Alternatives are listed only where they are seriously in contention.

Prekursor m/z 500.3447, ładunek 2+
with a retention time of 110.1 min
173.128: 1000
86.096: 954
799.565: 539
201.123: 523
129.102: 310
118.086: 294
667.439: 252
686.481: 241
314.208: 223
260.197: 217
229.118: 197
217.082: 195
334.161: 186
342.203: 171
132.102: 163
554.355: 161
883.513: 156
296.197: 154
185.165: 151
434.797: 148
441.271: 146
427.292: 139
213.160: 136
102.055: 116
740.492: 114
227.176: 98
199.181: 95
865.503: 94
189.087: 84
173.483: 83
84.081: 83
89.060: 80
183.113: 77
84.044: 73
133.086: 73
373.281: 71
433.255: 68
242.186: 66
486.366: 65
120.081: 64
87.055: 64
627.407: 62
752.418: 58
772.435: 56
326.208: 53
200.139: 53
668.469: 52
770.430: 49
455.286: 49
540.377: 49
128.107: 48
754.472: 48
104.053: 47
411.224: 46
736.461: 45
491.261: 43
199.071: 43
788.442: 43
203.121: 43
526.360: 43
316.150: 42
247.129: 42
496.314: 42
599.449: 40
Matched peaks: 132.102 -> y1 +L, 260.197 -> y2 +K, 373.281 -> y3 +I, 486.366 -> y4 +L, 599.449 -> y5 +L, 686.481 -> y6 +S, 799.565 -> y7 +L, 201.123 -> b2 +SI, 314.208 -> b3 +L, 627.407 -> b6 +SLL, 740.492 -> b7 +I, 434.797 -> b8²⁺ +K, 242.186 -> y2-H2O, 668.469 -> y6-H2O, 183.113 -> b2-H2O, 296.197 -> b3-H2O, 496.314 -> b5-H2O, 173.128 -> a2, 199.181 -> int(IL-CO), 227.176 -> int(IL), 427.292 -> int(ILSL), 84.081 -> immonium K-NH3, 86.096 -> immonium L/I
Possible sequences: {"SILSLLIKL": 0.99}
Mods: none
Bonds covered: 7 of 8
Taxon: Homo sapiens
Probable second peptide in the scan: VLLDLISEV (2+), giving 118.086 -> y1, 213.160 -> b2, 247.129 -> y2, 334.161 -> y3, 441.271 -> b4, 554.355 -> b5, 667.439 -> b6, 754.472 -> b7, 788.442 -> y7, 883.513 -> b8

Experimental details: Sample species: Homo sapiens. Experimental condition: run type: fraction series; strain: SK-N-MC expressing HLA-A*02:01; material: cells; health: Ewing sarcoma; treatment: interferon gamma; dose: 100 IU/mL; time: 24 h; extract: HLA class I peptides (bb7.2 immunoprecipitation); fraction: 10. Sample preparation did not include digestion with a protease. Mass spectrometer: Orbitrap Fusion. Fragmentation method: HCD.